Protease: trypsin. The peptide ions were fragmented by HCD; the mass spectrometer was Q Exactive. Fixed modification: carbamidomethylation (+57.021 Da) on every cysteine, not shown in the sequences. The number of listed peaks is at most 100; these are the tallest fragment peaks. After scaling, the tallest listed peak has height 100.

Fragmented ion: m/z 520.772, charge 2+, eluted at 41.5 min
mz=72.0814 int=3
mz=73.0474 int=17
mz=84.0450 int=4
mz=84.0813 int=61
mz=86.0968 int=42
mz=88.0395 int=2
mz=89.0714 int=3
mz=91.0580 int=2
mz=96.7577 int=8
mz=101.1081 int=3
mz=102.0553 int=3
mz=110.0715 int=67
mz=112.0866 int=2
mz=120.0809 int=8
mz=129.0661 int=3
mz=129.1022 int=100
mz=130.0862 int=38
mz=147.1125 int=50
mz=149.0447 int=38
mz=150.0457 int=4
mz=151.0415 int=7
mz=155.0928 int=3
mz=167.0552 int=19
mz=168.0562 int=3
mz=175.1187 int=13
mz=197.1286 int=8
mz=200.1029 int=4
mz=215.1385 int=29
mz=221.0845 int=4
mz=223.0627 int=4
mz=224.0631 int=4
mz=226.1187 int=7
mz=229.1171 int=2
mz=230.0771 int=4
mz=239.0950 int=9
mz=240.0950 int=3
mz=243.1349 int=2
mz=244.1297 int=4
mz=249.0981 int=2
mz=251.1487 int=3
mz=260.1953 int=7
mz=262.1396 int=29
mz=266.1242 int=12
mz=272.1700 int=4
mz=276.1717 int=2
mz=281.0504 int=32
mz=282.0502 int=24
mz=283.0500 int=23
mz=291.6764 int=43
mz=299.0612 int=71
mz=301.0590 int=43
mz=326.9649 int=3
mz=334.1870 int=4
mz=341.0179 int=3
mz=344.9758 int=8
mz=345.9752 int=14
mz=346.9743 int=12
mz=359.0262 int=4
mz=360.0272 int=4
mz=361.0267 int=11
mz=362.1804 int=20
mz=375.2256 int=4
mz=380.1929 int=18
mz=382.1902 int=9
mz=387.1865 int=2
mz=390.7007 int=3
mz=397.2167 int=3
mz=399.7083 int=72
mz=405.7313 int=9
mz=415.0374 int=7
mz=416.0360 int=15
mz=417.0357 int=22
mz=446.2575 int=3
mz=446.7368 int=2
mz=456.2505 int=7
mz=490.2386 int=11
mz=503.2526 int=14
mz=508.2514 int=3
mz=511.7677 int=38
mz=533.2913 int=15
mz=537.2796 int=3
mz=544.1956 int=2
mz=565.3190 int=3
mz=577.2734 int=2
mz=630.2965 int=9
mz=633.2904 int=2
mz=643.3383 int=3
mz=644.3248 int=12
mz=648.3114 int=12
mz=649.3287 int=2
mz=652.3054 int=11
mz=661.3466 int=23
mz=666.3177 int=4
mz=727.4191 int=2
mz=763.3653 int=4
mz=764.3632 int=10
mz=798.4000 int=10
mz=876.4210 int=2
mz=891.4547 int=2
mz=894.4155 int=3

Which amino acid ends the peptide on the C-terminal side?
K, lysine.

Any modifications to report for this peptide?
No, none to report.

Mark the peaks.
147.1125 y1, 262.1396 y2, 375.2256 y3, 446.2575 y4, 533.2913 y5, 661.3466 y6, 798.4000 y7, 399.7083 y7++, 456.2505 y8++, 243.1349 b2, 380.1929 b3, 508.2514 b4, 666.3177 b6, 129.1022 y1-H2O, 130.0862 y1-NH3, 244.1297 y2-H2O, 643.3383 y6-H2O, 644.3248 y6-NH3, 390.7007 y7-H2O++, 362.1804 b3-H2O, 490.2386 b4-H2O, 577.2734 b5-H2O, 648.3114 b6-H2O, 876.4210 b8-H2O, 102.0553 a1, 215.1385 a2, 511.7677 precursor-H2O++, 387.1865 int SALD, 84.0450 imm(E-H2O), 84.0813 imm(K-NH3), 86.0968 imm(L/I), 88.0395 imm(D), 101.1081 imm(K), 110.0715 imm(H)

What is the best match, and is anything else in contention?
ELHQSALDK (99%)

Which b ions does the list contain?
b2, b3, b4 and b6.